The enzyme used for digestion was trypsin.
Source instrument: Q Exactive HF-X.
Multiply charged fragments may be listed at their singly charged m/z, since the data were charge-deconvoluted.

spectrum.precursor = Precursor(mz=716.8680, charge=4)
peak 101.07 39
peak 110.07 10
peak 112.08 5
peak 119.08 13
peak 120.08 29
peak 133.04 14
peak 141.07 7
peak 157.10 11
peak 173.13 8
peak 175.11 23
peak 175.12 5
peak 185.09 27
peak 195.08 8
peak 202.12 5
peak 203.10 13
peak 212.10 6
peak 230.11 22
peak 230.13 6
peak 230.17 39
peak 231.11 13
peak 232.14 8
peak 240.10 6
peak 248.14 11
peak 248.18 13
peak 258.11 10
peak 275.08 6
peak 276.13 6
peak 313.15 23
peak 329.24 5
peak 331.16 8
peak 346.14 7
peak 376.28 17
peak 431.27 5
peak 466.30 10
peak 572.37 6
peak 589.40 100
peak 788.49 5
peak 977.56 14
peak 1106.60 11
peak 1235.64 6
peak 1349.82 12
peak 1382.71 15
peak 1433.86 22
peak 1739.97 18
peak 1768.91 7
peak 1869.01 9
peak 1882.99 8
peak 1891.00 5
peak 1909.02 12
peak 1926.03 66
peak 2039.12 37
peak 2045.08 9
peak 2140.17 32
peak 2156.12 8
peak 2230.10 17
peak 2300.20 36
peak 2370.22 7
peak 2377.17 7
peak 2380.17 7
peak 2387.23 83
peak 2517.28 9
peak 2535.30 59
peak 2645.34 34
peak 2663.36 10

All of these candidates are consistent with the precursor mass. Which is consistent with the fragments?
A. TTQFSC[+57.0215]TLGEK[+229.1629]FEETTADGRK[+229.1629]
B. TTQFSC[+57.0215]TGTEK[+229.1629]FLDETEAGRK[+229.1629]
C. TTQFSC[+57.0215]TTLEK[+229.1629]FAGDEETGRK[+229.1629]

Answer: A
Count of matched b and y ions: 15 for A, 8 for B and 8 for C.

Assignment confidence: 99%
Peak annotations: 589.40 -> y3; 2387.23 -> y17; 1926.03 -> y13; 101.07 -> Q immonium; 230.17 -> intact tag; 2039.12 -> y14; 2300.20 -> y16; 2645.34 -> y19-NH3; 2140.17 -> y15; 120.08 -> F immonium; 185.09 -> b2-H2O; 175.11 -> a2; 313.15 -> b3-H2O; 230.11 -> TQ internal; 1739.97 -> y11; 376.28 -> y1; 1382.71 -> y10; 977.56 -> y7; 133.04 -> C(cam) immonium; 203.10 -> b2; 1909.02 -> y13-NH3; 248.14 -> QF-CO internal; 1106.60 -> y8; 2517.28 -> y18-NH3; 1869.01 -> y12; 331.16 -> b3; 2370.22 -> y17-NH3; 276.13 -> QF internal; 212.10 -> TQ-H2O internal; 572.37 -> y3-NH3; 1235.64 -> y9; 202.12 -> TQ-CO internal